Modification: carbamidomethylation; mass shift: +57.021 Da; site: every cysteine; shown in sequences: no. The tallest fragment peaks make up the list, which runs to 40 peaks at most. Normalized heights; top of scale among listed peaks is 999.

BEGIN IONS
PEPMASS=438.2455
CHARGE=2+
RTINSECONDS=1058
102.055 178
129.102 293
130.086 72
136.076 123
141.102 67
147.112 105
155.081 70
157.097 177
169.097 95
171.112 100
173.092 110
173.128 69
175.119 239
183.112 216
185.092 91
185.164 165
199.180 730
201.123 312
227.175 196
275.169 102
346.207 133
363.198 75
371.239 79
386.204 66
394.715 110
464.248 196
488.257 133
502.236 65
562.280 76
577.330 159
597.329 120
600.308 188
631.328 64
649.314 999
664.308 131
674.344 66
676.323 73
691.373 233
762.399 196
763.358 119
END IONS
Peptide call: LLSSEAGAK
Confidence: 0.99
PTMs: none
Theoretical neutral mass: 874.4760 Da
Backbone bonds with an ion: 6 of 8
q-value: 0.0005
Observed mass: 874.476 Da
Peak identities: y1+ (147.112), y3+ (275.169), y4+ (346.207), y6+ (562.280), y7+ (649.314), y8+ (762.399), b2+ (227.175), y1-H2O+ (129.102), y1-NH3+ (130.086), y2-NH3+ (201.123), a2+ (199.180), immonium E (102.055)

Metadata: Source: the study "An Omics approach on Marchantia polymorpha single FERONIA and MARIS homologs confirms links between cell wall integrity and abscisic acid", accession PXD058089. Source organism: Marchantia polymorpha. Conditions of this sample: run type: fraction series; material: thallus with rhizoids; pooled conditions: Tak-1, Tak-2, Mpfer-1, Mpmri-1; extract: strong cation exchange fractionation; fraction: SCX fraction 5. Proteolytic enzyme: trypsin. Spectra were recorded on Q Exactive Plus using HCD fragmentation.